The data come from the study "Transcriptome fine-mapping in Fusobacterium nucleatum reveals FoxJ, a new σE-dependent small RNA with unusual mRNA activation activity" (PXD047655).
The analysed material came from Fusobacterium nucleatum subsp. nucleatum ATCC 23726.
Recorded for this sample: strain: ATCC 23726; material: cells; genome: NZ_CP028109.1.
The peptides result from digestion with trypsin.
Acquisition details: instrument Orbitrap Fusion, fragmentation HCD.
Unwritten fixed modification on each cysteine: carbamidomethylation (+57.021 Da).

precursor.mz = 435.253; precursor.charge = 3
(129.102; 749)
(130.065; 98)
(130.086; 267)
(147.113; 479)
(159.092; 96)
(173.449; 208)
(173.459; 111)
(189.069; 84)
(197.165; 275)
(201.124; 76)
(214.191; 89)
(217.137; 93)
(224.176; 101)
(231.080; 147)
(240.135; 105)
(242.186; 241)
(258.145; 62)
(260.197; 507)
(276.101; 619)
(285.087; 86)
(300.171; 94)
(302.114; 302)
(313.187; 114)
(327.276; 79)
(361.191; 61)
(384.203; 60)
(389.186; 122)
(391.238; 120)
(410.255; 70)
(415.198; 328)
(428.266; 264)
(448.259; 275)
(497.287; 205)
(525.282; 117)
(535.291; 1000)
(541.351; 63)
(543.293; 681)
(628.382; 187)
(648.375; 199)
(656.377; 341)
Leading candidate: KLWDILSGMLK (secure)
Elemental formula: C61H102N14O15S | Matched intensity: 83% | Cleavages seen: 9 of 10 | Protein match: Formate acetyltransferase (pflB, D5RDZ7)
What each peak is: {"y1-H2O": 129.102, "y1-NH3": 130.086, "y1": 147.113, "Imm-W": 159.092, "GM internal": 189.069, "LS internal": 201.124, "a2": 214.191, "b2-H2O": 224.176, "LSG-H2O internal": 240.135, "b2": 242.186, "LSG internal": 258.145, "y2": 260.197, "SGM internal": 276.101, "LW internal": 300.171, "WD internal": 302.114, "LSGM internal": 389.186, "y3": 391.238, "b3-H2O": 410.255, "LWD internal": 415.198, "b3": 428.266, "y4": 448.259, "b4-H2O": 525.282, "y5": 535.291, "b4": 543.293, "a5": 628.382, "y6": 648.375, "b5": 656.377}